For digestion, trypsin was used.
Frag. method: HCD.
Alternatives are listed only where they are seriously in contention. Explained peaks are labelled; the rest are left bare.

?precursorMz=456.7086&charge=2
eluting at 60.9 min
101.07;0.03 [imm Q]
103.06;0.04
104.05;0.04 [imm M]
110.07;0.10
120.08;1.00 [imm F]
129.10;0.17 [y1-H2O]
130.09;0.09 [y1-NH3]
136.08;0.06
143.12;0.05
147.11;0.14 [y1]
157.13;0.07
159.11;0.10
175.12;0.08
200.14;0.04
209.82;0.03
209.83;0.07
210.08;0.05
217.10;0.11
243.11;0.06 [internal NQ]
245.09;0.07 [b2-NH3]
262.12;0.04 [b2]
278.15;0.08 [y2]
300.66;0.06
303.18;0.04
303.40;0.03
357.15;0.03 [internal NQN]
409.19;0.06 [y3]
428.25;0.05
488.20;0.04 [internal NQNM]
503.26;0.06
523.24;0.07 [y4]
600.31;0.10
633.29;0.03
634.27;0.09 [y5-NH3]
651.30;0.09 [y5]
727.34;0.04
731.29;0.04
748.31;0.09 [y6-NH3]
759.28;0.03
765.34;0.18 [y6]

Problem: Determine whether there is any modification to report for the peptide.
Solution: Negative.

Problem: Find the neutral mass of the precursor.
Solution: With 1.00728 as the proton mass, (m/z − 1.00728) × 2 = 911.403 Da.

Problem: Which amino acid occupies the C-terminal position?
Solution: K, that is, lysine.

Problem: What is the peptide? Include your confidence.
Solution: FNQNMMK
Match confidence: 99%

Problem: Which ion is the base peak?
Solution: The ion observed at m/z 120.08 is imm F. It represents the immonium ion of phenylalanine.

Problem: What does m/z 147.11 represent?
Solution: The peak at m/z 147.11 is assigned to y1, which represents the last residue (K), charge 1+.

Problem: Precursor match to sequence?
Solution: The calculated m/z equals 456.7069; accordingly, the error equals +3.6 ppm.